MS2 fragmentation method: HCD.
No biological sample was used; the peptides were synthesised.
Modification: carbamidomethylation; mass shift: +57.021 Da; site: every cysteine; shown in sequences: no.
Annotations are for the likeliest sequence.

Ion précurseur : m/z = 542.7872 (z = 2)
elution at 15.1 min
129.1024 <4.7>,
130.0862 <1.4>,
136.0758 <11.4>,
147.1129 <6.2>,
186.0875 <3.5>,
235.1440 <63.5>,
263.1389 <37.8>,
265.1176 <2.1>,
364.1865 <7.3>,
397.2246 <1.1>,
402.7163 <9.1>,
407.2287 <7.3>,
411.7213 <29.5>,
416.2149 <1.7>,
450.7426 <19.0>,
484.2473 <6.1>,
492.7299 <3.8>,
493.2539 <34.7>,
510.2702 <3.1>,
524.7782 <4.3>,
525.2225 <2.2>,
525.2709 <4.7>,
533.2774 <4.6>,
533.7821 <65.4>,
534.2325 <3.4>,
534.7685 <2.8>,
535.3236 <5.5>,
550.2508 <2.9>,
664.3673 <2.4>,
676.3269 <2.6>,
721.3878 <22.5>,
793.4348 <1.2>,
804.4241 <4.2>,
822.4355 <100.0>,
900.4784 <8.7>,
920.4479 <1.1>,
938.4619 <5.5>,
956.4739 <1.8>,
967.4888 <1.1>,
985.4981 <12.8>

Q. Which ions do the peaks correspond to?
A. 147.1129 y1; 407.2287 y3; 535.3236 y4; 664.3673 y5; 721.3878 y6; 822.4355 y7; 411.7213 y7^2; 985.4981 y8; 493.2539 y8^2; 263.1389 b2; 364.1865 b3; 550.2508 b5; 938.4619 b8; 129.1024 y1-H2O; 130.0862 y1-NH3; 804.4241 y7-H2O; 402.7163 y7-H2O^2; 967.4888 y8-H2O; 484.2473 y8-H2O^2; 920.4479 b8-H2O; 235.1440 a2; 533.7821 prec-H2O^2; 265.1176 internal-YT; 416.2149 internal-TGEK; 136.0758 imm Y

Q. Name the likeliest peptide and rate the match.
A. VYTGEKPYK
How sure: confident, 99%

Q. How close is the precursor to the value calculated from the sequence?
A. The calculated m/z equals 542.7873; accordingly, the error equals -0.2 ppm.

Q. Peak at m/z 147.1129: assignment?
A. The m/z 147.1129 peak is y1, meaning the last residue (K), charge 1+.

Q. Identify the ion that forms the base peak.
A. Assignment for m/z 822.4355: y7, i.e. the last 7 residues (TGEKPYK), charge 1+.

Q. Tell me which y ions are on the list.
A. y1, y3, y4, y5, y6, y7 and y8.